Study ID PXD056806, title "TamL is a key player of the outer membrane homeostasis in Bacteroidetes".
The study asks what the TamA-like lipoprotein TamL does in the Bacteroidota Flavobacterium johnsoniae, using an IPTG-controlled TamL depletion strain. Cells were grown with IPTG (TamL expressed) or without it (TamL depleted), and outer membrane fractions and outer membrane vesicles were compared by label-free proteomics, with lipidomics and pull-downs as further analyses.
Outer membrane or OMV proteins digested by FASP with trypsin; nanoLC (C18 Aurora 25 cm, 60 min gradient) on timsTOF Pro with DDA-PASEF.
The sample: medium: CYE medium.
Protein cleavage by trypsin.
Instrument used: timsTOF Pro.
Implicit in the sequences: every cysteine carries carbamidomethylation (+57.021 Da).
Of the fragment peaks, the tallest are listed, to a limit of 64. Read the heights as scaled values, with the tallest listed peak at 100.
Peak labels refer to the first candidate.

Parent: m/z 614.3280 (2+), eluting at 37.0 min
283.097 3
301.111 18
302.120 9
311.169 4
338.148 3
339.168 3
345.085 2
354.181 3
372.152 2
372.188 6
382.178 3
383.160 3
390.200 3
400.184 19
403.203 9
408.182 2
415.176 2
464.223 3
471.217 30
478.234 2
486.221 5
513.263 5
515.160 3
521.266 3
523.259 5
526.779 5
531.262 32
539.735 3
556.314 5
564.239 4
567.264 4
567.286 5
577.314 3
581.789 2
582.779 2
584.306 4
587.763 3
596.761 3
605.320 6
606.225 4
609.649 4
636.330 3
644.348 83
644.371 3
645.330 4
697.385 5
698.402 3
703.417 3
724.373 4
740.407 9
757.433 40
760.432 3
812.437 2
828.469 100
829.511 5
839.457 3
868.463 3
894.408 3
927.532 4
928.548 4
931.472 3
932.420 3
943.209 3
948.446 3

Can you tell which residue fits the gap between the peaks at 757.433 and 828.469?
The gap amounts to 71.036; the matching residue is alanine (A) at residue mass 71.037.

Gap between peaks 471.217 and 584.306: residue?
A difference of 113.089 is observed; it matches leucine or isoleucine (L/I), residue mass 113.084.

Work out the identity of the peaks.
- 403.203: y_3 +NNR
- 531.262: y_4 +Q
- 644.348: y_5 +L
- 757.433: y_6 +I
- 828.469: y_7 +A
- 927.532: y_8 +V
- 301.111: b_3 +DAN
- 400.184: b_4 +V
- 471.217: b_5 +A
- 584.306: b_6 +I
- 697.385: b_7 +L
- 740.407: y_6-NH3
- 382.178: b_4-H2O
- 383.160: b_4-NH3
- 567.286: b_6-NH3
- 372.188: a_4
- 605.320: p-H2O^2

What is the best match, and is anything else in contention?
DANVAILQNNR
Certainty: secure, 99%

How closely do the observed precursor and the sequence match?
Calculated m/z 614.3257 implies an error of +3.8 ppm.